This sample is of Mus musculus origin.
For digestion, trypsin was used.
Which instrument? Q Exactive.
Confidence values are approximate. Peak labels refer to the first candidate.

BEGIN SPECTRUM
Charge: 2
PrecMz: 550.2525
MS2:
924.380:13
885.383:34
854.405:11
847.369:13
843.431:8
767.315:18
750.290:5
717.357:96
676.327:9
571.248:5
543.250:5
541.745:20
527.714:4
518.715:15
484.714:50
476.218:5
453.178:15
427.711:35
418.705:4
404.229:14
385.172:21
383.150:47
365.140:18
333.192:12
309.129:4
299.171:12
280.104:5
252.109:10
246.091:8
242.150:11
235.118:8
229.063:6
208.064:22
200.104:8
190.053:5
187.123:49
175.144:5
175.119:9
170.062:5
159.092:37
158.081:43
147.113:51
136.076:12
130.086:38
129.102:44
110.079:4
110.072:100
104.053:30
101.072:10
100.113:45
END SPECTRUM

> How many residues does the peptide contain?
9 residues in total.

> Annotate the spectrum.
mz,ion
104.053,imm(M)
110.072,imm(H)
129.102,y1-H2O
130.086,y1-NH3
147.113,y1
159.092,imm(W)
229.063,b2-NH3
235.118,internal HP
246.091,b2
252.109,internal NH
333.192,y2
365.140,b3-H2O
383.150,b3
385.172,internal PTDA
404.229,y3
418.705,y7-H2O++
427.711,y7++
476.218,y8-NH3++
541.745,prec-NH3++
571.248,internal PTDAW
717.357,y6
750.290,b7-NH3
767.315,b7

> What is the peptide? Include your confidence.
{"MNHPTDAWK": "99%"}

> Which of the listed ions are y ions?
y1, y2, y3, y6 and y7.